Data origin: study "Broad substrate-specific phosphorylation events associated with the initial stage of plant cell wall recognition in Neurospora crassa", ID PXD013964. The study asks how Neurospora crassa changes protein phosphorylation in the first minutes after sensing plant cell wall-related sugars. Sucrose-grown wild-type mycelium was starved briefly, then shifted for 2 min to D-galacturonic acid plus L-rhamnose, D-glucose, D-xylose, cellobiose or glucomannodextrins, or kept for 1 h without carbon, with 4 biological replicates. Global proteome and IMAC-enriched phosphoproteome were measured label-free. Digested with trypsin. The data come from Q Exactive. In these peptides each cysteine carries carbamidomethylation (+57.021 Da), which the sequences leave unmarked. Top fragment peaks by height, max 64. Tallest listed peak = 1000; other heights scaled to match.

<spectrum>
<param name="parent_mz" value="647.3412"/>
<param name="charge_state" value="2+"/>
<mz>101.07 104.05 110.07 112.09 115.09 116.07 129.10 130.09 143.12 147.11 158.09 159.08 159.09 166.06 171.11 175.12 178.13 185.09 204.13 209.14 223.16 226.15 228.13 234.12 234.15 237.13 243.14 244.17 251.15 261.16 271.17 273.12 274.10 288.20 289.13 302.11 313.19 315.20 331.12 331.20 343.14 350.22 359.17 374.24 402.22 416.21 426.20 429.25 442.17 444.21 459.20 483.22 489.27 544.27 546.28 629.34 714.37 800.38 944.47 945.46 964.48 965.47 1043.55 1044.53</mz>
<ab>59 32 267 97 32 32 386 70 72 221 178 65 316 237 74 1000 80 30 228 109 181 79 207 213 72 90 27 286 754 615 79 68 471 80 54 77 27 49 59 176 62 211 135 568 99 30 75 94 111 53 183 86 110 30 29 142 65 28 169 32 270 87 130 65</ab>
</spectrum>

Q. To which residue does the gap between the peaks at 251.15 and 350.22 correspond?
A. The spacing of 99.07 matches valine (V), whose residue mass is 99.07.

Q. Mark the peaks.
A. 147.11 -> y1; 244.17 -> y2; 315.20 -> y3; 429.25 -> y4; 544.27 -> y5; 714.37 -> y7; 944.47 -> y9; 1043.55 -> y10; 251.15 -> b2; 350.22 -> b3; 129.10 -> y1-H2O; 130.09 -> y1-NH3; 226.15 -> y2-H2O; 223.16 -> a2; 110.07 -> immonium H

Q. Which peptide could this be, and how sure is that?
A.
#1 LHVTEGIDNAPK: very high, 99%